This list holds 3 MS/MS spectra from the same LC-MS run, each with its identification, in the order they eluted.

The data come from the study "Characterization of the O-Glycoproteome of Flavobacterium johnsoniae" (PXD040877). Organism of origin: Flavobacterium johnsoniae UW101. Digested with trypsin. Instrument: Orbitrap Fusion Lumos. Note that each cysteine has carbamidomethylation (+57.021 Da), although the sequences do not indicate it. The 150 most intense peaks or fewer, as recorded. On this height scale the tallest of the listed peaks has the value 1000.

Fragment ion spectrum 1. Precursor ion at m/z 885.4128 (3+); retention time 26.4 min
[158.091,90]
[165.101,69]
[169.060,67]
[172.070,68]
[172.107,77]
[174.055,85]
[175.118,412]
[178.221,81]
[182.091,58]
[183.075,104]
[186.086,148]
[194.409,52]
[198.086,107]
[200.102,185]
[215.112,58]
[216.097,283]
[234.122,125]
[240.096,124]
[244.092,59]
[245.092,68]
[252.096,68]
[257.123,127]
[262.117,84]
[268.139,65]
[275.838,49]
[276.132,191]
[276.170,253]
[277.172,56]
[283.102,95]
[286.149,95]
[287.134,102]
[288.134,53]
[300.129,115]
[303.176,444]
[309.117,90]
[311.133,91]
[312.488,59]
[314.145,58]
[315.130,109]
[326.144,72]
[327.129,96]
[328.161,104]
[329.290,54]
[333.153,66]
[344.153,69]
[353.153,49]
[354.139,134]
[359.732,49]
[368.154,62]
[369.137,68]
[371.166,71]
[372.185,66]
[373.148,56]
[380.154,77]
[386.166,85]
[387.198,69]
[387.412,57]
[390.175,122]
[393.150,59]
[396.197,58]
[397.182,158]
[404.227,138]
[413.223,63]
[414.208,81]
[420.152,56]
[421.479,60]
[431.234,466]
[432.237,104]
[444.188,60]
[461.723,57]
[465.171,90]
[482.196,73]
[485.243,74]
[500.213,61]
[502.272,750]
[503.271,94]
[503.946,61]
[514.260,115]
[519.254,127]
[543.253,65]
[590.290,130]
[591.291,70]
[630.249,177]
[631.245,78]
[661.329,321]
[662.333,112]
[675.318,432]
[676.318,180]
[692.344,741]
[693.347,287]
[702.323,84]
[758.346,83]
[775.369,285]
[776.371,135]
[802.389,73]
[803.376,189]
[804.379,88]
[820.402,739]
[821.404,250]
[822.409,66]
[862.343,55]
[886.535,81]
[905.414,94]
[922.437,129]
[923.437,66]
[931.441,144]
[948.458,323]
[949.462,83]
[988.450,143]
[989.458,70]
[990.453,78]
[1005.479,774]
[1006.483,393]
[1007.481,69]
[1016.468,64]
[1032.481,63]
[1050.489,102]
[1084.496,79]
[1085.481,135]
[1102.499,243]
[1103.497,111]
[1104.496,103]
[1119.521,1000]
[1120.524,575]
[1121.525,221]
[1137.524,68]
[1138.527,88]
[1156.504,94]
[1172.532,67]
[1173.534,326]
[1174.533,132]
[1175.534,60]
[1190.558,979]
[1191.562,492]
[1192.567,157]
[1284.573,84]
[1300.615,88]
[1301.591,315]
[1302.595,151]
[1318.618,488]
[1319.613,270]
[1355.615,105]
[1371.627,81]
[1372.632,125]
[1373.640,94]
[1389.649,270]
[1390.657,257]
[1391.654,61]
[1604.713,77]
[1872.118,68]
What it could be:
1) FKQDAANFQSQAQANGQQW[Trp->Kynurenin]AQQR, very likely, 90%
Precursor error: -8.1 ppm
Intensity explained: 81%
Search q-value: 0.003
From protein: Outer membrane chaperone Skp (OmpH) (Fjoh_1000, A5FL83)
Stretches of unproven order: F1-K2
Peak assignments: 158.091 y1-NH3, 172.070 int NG, 172.107 int QA-CO, 175.118 y1, 186.086 int AN, 198.086 int QS-H2O, 200.102 int QA, 216.097 int QS, 234.122 int NF-CO, 244.092 int QD, 257.123 int QQ, 262.117 int NF, 276.132 int FQ, 276.170 b2, 277.172 b2 M+1, 286.149 y2-NH3, 287.134 b5-NH3²⁺, 300.129 int NGQ, 303.176 y2, 314.145 int QAN, 315.130 int QDA, 326.144 int QSQ-H2O, 328.161 int QAQ, 333.153 int ANF, 344.153 int QSQ, 371.166 int QANG, 372.185 int KQD, 386.166 int QDAA, 387.198 b3-NH3, 390.175 int NFQ, 404.227 b3, 413.223 y3-H2O, 414.208 y3-NH3, 431.234 y3, 432.237 y3 M+1, 461.723 b8²⁺, 485.243 y4-NH3, 502.272 y4, 503.271 y4 M+1, 519.254 b4, 590.290 b5, 591.291 b5 M+1, 661.329 b6, 662.333 b6 M+1, 675.318 y5-NH3, 676.318 y5-NH3 M+1, 692.344 y5, 693.347 y5 M+1, 758.346 b7-NH3, 775.369 b7, 776.371 b7 M+1, 803.376 y6-NH3, 804.379 y6-NH3 M+1, 820.402 y6, 821.404 y6 M+1, 822.409 y6 M+2, 905.414 b8-NH3, 922.437 b8, 923.437 b8 M+1, 931.441 y7-NH3, 948.458 y7, 949.462 y7 M+1, 988.450 y8-NH3, 989.458 y8-NH3 M+1, 990.453 y8-NH3 M+2, 1005.479 y8, 1006.483 y8 M+1, 1007.481 y8 M+2, 1032.481 b9-H2O, 1050.489 b9, 1102.499 y9-NH3, 1103.497 y9-NH3 M+1, 1104.496 y9-NH3 M+2, 1119.521 y9, 1120.524 y9 M+1, 1121.525 y9 M+2, 1137.524 b10, 1138.527 b10 M+1, 1173.534 y10-NH3, 1174.533 y10-NH3 M+1, 1175.534 y10-NH3 M+2, 1190.558 y10, 1191.562 y10 M+1, 1192.567 y10 M+2, 1301.591 y11-NH3, 1302.595 y11-NH3 M+1, 1318.618 y11, 1319.613 y11 M+1, 1372.632 y12-NH3, 1373.640 y12-NH3 M+1, 1389.649 y12, 1390.657 y12 M+1, 1391.654 y12 M+2

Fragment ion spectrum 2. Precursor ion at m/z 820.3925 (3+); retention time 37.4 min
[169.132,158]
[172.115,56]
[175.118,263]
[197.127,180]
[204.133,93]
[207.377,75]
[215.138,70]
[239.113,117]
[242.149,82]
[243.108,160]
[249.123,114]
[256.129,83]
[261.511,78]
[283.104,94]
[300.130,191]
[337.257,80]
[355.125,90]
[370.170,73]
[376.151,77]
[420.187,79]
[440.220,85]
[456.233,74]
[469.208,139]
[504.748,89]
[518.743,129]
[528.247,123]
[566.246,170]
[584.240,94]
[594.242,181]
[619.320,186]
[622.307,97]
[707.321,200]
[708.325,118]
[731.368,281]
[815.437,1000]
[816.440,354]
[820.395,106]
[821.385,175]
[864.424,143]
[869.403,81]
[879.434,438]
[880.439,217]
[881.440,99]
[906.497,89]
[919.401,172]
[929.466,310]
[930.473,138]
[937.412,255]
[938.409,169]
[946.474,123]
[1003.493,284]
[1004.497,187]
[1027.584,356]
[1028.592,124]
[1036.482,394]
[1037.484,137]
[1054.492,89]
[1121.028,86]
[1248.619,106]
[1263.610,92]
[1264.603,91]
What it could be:
1) GDFHHITEVINQGMPVVM[Oxidation]FDR via the M+1 peak, very likely, 90%
Intensity explained: 59%
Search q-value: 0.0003
From protein: Transcriptional regulator, LacI family (Fjoh_1404, A5FK30)
Stretches of unproven order: G1-H5, T7-E8, I10-N11, Q12-M14, P15-V17, M18-D20
Peak assignments: 175.118 y1, 300.130 int NQG, 420.187 y3-NH3, 440.220 y7²⁺, 469.208 b8²⁺, 518.743 b9²⁺, 566.246 a5, 584.240 y4, 594.242 b5, 619.320 y5-CH4SO, 707.321 b6, 708.325 b6 M+1, 815.437 y7-CH4SO, 816.440 y7-CH4SO M+1, 879.434 y7, 880.439 y7 M+1, 881.440 y7 M+2, 919.401 b8-H2O, 937.412 b8, 938.409 b8 M+1, 946.474 y8-CH4SO, 1003.493 y9-CH4SO, 1004.497 y9-CH4SO M+1, 1036.482 b9, 1037.484 b9 M+1, 1263.610 b11, 1264.603 b11 M+1

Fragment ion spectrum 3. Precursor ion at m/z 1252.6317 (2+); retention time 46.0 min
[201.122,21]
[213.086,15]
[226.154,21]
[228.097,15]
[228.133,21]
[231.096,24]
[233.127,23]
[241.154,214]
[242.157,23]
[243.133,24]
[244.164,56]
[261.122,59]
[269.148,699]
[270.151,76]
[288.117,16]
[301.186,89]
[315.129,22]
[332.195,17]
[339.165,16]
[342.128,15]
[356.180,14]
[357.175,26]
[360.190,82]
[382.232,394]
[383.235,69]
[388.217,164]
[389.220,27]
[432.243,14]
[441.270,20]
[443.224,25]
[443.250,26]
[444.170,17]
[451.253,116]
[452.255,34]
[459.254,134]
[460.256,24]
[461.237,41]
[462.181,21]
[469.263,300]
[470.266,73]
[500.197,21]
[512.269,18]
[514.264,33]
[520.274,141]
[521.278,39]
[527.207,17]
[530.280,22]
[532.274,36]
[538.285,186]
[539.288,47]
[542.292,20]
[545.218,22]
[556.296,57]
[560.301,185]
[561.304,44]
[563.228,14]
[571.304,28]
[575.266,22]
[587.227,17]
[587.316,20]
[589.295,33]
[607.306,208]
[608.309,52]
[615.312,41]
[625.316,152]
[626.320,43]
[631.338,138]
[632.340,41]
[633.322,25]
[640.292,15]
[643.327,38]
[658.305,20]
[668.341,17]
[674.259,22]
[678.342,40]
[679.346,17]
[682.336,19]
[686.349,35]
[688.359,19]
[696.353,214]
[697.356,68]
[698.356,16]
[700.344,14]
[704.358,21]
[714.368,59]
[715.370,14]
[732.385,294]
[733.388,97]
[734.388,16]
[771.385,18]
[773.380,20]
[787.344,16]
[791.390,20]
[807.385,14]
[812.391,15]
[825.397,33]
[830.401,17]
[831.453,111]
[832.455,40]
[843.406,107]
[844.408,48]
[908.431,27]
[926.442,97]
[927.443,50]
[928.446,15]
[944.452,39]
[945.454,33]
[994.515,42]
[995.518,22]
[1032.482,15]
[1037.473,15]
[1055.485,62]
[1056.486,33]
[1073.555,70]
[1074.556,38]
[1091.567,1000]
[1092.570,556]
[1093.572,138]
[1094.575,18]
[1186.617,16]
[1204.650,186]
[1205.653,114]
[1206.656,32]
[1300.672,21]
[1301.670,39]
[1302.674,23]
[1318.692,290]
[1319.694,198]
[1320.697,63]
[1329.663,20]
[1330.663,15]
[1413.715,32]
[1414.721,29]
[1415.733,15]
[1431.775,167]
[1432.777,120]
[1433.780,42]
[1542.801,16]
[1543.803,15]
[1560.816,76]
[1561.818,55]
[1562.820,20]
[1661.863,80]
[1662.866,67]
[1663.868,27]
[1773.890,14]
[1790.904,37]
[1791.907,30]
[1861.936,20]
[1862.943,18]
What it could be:
1) [Delta:H(2)C(2)]-IELSSSAETEINLPYVTATASGPK, very likely, 90%
Precursor error: -8.2 ppm
Intensity explained: 87%
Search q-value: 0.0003
From protein: Chaperone protein DnaK (dnaK, A5FGL1)
Stretches of unproven order: I1-E2, P23-K24
Peak assignments: 201.122 int LS, 213.086 int ET-H2O, 226.154 y2-H2O, 228.133 int IN, 231.096 int ET, 233.127 int PY-CO, 241.154 a2, 242.157 a2 M+1, 243.133 int EL, 244.164 y2, 261.122 int PY, 269.148 b2, 270.151 b2 M+1, 288.117 int SAE, 301.186 y3, 339.165 int EIN-H2O, 357.175 int EIN, 360.190 int PYV, 382.232 b3, 383.235 b3 M+1, 388.217 y4, 389.220 y4 M+1, 441.270 a4, 451.253 b4-H2O, 452.255 b4-H2O M+1, 459.254 y5, 460.256 y5 M+1, 461.237 int PYVT, 469.263 b4, 470.266 b4 M+1, 532.274 int PYVTA, 538.285 b5-H2O, 539.288 b5-H2O M+1, 542.292 y6-H2O, 556.296 b5, 560.301 y6, 561.304 y6 M+1, 625.316 b6-H2O, 626.320 b6-H2O M+1, 631.338 y7, 632.340 y7 M+1, 633.322 int PYVTAT, 643.327 b6, 696.353 b7-H2O, 697.356 b7-H2O M+1, 698.356 b7-H2O M+2, 714.368 b7, 715.370 b7 M+1, 732.385 y8, 733.388 y8 M+1, 734.388 y8 M+2, 825.397 b8-H2O, 831.453 y9, 832.455 y9 M+1, 843.406 b8, 844.408 b8 M+1, 926.442 b9-H2O, 927.443 b9-H2O M+1, 928.446 b9-H2O M+2, 944.452 b9, 945.454 b9 M+1, 994.515 y10, 995.518 y10 M+1, 1055.485 b10-H2O, 1056.486 b10-H2O M+1, 1073.555 y11-H2O, 1074.556 y11-H2O M+1, 1091.567 y11, 1092.570 y11 M+1, 1093.572 y11 M+2, 1094.575 y11 M+3, 1204.650 y12, 1205.653 y12 M+1, 1206.656 y12 M+2, 1300.672 y13-H2O, 1301.670 y13-NH3, 1302.674 y13-NH3 M+1, 1318.692 y13, 1319.694 y13 M+1, 1320.697 y13 M+2, 1413.715 b13, 1414.721 b13 M+1, 1415.733 b13 M+2, 1431.775 y14, 1432.777 y14 M+1, 1433.780 y14 M+2, 1542.801 y15-H2O, 1543.803 y15-H2O M+1, 1560.816 y15, 1561.818 y15 M+1, 1562.820 y15 M+2, 1661.863 y16, 1662.866 y16 M+1, 1663.868 y16 M+2, 1790.904 y17, 1791.907 y17 M+1, 1861.936 y18, 1862.943 y18 M+1